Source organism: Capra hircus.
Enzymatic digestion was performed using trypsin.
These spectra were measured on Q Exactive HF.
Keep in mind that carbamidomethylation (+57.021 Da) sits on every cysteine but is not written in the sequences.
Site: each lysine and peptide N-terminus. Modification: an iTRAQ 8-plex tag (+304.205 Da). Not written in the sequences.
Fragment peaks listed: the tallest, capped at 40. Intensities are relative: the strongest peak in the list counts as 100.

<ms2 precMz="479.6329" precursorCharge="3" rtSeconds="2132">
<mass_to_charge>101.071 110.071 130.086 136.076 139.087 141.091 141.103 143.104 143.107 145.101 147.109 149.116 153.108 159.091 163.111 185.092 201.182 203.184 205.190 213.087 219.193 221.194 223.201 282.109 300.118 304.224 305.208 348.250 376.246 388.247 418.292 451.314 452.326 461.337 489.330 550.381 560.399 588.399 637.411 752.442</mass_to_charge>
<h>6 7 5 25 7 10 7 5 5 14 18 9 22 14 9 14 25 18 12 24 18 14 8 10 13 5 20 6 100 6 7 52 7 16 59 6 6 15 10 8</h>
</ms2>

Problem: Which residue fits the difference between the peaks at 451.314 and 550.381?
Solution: The residue mass of valine (V) is 99.068, which matches the gap of 99.067.

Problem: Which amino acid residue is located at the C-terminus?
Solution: Lysine (K).

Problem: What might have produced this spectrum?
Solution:
1. ALVPDSVK: 0.99

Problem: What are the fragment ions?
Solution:
185.092: internal PD-CO
213.087: internal PD
300.118: internal PDS
305.208: cleaved tag
348.250: a1
376.246: b1
451.314: y1
461.337: a2
489.330: b2
550.381: y2
560.399: a3
588.399: b3
637.411: y3
752.442: y4

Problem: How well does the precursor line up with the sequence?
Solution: By calculation the m/z is 479.6359, which means an error of -6.3 ppm.

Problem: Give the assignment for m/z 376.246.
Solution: What appears at m/z 376.246 is b1, namely the first residue (A), charge 1+.

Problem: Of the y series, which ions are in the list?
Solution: y1, y2, y3 and y4.